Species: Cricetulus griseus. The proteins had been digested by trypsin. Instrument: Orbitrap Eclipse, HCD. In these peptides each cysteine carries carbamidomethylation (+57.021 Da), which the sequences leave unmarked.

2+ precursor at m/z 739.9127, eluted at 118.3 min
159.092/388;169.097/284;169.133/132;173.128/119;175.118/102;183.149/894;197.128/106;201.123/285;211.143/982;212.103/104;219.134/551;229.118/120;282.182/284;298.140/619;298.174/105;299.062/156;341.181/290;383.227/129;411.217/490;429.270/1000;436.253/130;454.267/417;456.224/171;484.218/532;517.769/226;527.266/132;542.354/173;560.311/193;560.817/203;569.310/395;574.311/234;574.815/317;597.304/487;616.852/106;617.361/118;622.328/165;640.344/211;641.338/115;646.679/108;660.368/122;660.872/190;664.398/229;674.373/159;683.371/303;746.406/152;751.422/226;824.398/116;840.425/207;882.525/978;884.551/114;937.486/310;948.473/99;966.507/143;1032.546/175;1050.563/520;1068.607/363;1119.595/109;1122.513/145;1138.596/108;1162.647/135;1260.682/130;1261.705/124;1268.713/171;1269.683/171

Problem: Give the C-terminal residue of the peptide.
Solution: L/I, leucine or isoleucine.

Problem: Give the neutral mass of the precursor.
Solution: It is 1477.811 Da, since (m/z − 1.00728) × 2 gives that value.

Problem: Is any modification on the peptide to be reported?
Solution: Negative.

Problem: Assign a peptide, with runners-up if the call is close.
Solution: LPAEWPDKLPLSL
Certainty: 99%

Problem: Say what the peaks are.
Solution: [(429.270, "y4"), (211.143, "b2"), (882.525, "y8"), (183.149, "a2"), (298.140, "int(PAE)"), (219.134, "y2"), (484.218, "int(PAEW)"), (1050.563, "b9"), (411.217, "b4"), (597.304, "b5"), (454.267, "int(PDKL)"), (569.310, "a5"), (159.092, "imm W"), (1068.607, "y9"), (574.815, "b10^2+ iso1"), (937.486, "b8"), (683.371, "y12^2+"), (341.181, "int(PDK)"), (201.123, "y2-H2O"), (282.182, "b3"), (169.097, "int(PA)"), (574.311, "b10^2+"), (664.398, "int(PDKLPL)"), (1032.546, "b9-H2O"), (542.354, "y5"), (674.373, "b12^2+"), (1260.682, "b11"), (383.227, "a4"), (298.174, "int(PLS)")]

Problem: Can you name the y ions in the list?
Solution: y2, y4, y5, y8, y9 and y12.

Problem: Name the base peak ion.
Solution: The ion y4 accounts for m/z 429.270: the last 4 residues (PLSL), charge 1+.